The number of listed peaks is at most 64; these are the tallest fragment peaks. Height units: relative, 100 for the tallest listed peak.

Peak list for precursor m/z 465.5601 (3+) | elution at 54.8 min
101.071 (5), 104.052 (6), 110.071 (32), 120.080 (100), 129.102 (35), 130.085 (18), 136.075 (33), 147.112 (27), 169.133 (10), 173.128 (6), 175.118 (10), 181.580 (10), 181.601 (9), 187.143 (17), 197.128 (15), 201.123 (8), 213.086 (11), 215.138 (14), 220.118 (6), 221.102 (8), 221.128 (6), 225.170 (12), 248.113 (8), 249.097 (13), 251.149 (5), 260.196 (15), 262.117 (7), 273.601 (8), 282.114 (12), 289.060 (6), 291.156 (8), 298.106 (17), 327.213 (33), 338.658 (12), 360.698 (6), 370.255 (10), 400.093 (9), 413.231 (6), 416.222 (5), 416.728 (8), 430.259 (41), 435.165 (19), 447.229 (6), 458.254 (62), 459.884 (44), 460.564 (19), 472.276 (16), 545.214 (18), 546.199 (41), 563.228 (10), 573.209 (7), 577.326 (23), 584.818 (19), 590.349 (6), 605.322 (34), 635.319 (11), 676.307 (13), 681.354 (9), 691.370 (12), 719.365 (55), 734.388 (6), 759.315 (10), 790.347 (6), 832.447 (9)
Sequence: RLGMFNIQHC[+47.9847]K
Estimated confidence: 90%
Other contenders: none found
Modified residues: trioxidation on C10; Chemical formula: C58H95N19O17S2; Theoretical neutral mass: 1393.6595 Da; Precursor mass error: -0.7 ppm; Matched intensity: 66%; Bond coverage: 8 of 10; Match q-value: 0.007; Species: Homo sapiens; Order taken from the database: R1-G3
What each peak is:
101.071 immonium Q
104.052 immonium M
110.071 immonium H
120.080 immonium F
129.102 y1-H2O
130.085 y1-NH3
147.112 y1
262.117 int FN
273.601 y4-NH3++
282.114 y4++
289.060 int HC[+47.9847]
298.106 y2
327.213 b3
338.658 y5++
416.728 b7++
430.259 a4
435.165 y3
458.254 b4
459.884 precursor-NH3+++
545.214 y4-H2O
546.199 y4-NH3
563.228 y4
577.326 a5
605.322 b5
676.307 y5
691.370 a6
719.365 b6
790.347 y6
832.447 b7

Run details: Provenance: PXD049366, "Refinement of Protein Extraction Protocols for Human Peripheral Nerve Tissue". The sample material stems from Homo sapiens. Sample details: material: sural nerve tissue, fresh frozen; extract: RIPA buffer then 8 M urea, Bullet Blender; dose: 4700 µg tissue. Protein digestion was performed with trypsin. How were the spectra acquired? On Orbitrap Eclipse, using HCD.